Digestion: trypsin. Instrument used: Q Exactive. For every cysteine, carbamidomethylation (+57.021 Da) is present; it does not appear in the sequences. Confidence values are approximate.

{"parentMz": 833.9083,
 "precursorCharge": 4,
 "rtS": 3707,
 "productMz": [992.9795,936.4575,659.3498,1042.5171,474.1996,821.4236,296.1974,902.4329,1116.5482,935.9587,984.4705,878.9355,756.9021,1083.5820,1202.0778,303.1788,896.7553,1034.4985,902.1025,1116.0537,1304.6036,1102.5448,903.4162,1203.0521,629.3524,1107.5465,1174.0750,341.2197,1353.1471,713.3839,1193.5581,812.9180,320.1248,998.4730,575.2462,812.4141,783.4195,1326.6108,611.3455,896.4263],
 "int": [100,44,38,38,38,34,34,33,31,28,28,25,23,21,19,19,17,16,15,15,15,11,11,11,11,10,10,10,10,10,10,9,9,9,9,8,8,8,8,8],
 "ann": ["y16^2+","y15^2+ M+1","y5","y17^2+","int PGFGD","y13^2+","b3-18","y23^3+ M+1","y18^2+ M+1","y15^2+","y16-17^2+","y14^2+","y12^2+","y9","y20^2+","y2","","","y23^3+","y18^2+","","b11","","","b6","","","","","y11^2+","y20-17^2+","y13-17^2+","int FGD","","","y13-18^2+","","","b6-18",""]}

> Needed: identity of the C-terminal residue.
Arginine, R.

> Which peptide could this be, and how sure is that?
LTVVDTPGFGDFVNNDESWRPIVDNIEQR
Confidence in the match: confident
Other possibilities: none